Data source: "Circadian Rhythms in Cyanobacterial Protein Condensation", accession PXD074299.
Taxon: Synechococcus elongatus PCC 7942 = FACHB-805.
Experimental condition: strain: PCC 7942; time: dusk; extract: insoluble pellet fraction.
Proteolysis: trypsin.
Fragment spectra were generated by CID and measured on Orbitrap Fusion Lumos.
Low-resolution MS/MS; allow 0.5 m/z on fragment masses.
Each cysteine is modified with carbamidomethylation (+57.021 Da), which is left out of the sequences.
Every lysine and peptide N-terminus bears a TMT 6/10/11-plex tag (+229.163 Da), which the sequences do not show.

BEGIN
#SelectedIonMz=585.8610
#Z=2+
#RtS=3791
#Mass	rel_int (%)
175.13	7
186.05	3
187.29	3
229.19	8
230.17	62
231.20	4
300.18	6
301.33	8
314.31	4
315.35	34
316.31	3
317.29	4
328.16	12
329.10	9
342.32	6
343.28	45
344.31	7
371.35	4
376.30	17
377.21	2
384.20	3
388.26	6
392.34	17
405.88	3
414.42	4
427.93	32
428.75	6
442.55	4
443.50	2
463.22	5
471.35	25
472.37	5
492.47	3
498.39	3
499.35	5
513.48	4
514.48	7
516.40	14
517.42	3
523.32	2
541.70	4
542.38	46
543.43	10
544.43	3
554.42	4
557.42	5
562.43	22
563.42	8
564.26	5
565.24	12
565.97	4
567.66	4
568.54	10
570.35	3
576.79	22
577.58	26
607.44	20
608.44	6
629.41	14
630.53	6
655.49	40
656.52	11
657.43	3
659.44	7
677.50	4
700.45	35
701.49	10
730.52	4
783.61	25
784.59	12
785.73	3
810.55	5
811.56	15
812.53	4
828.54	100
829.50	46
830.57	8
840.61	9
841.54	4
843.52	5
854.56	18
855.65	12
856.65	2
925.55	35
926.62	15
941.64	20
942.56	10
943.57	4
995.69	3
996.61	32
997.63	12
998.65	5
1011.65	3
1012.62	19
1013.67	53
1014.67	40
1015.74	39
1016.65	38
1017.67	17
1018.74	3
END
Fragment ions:
m/z 175.13: y1
m/z 317.29: y3
m/z 388.26: y4
m/z 516.40: y5
m/z 629.41: y6
m/z 700.45: y7
m/z 828.54: y8
m/z 343.28: b1
m/z 471.35: b2
m/z 542.38: b3
m/z 655.49: b4
m/z 783.61: b5
m/z 854.56: b6
m/z 925.55: b7
m/z 996.61: b8
m/z 229.19: y2-NH3
m/z 300.18: y3-NH3
m/z 514.48: a3
m/z 315.35: a1 or y6²⁺
m/z 576.79: parent-H2O²⁺
m/z 472.37: b2 13C
m/z 517.42: y5 13C
m/z 543.43: b3 13C
m/z 630.53: y6 13C
m/z 656.52: b4 13C
m/z 701.49: y7 13C
m/z 784.59: b5 13C
m/z 829.50: y8 13C
m/z 855.65: b6 13C
m/z 926.62: b7 13C
m/z 997.63: b8 13C
Top hit: IQAIQAAAR, almost certain
PTMs: only the fixed ones | Error: -0.8 ppm | Matched intensity: 49% | Protein: Probable phosphoketolase (Synpcc7942_2080, Q31LF9) | Residues whose order the peaks leave open: none